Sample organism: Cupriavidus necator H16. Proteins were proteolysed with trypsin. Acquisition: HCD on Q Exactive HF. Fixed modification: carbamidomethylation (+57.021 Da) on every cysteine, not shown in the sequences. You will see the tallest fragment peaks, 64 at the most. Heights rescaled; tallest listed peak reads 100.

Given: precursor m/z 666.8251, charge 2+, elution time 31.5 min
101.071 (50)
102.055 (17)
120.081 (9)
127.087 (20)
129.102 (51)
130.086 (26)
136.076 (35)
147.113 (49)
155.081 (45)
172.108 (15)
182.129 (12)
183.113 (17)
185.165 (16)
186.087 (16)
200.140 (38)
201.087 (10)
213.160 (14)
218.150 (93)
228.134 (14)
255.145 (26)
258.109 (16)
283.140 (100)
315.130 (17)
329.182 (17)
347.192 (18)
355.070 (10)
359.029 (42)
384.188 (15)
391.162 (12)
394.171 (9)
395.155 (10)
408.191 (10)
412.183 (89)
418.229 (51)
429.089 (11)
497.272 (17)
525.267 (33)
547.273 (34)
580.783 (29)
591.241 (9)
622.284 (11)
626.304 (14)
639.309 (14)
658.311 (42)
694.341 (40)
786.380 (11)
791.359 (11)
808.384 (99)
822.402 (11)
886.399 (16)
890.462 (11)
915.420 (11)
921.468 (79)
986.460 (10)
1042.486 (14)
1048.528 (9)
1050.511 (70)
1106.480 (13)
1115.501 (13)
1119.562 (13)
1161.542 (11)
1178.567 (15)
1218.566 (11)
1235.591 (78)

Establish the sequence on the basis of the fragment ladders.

The precursor m/z of 666.8251 at charge 2+ translates to a neutral mass of 1331.636 Da.

Take water plus a proton (19.018) as the start and read the y series from the C-terminus:
y1 147.113: +128.095 = K
y2 218.150: +71.037 = A
y3 347.192: +129.042 = E
y4 418.229: +71.037 = A
y5 547.273: +129.044 = E
y6 694.341: +147.068 = F
y7 808.384: +114.043 = N
y8 921.468: +113.084 = L/I
y9 1050.511: +129.043 = E
y10 1178.567: +128.056 = Q
y11 1235.591: +57.024 = G
From the end of the y ladder to the whole peptide (MH+): 97.05 = P

The b series goes from the N-terminus, and its starting value is a proton (1.007):
b2 155.081: +154.074 = a mass that would fit G + P
b3 283.140: +128.059 = Q
b4 412.183: +129.043 = E
b5 525.267: +113.084 = L/I
b6 639.309: +114.042 = N
b7 786.380: +147.071 = F
b8 915.420: +129.040 = E
b9 986.460: +71.040 = A
b10 1115.501: +129.041 = E
Delta (MH+ - H2O - last b): 199.13 = a mass that would fit A + K

Peptide matched to the spectrum: PGQEINFEAEAK, computed mass 1331.636 Da. The masses do not tell L from I, so that choice is not read from the ladders.

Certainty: near certain, 99%
Interpreted peaks: 147.113 -> y1+, 218.150 -> y2+, 347.192 -> y3+, 418.229 -> y4+, 547.273 -> y5+, 694.341 -> y6+, 808.384 -> y7+, 921.468 -> y8+, 1050.511 -> y9+, 1178.567 -> y10+, 1235.591 -> y11+, 155.081 -> b2+, 283.140 -> b3+, 412.183 -> b4+, 525.267 -> b5+, 639.309 -> b6+, 786.380 -> b7+, 915.420 -> b8+, 986.460 -> b9+, 1115.501 -> b10+, 129.102 -> y1-H2O+, 130.086 -> y1-NH3+, 200.140 -> y2-H2O+, 329.182 -> y3-H2O+, 791.359 -> y7-NH3+, 1161.542 -> y10-NH3+, 580.783 -> y10-H2O++, 1218.566 -> y11-NH3+, 394.171 -> b4-H2O+, 395.155 -> b4-NH3+, 622.284 -> b6-NH3+, 127.087 -> a2+, 255.145 -> a3+, 384.188 -> a4+, 497.272 -> a5+, 658.311 -> precursor-NH3++, 186.087 -> int(GQ), 201.087 -> int(EA), 228.134 -> int(IN), 258.109 -> int(QE), 315.130 -> int(GQE), 391.162 -> int(NFE), 101.071 -> imm. Q, 102.055 -> imm. E, 120.081 -> imm. F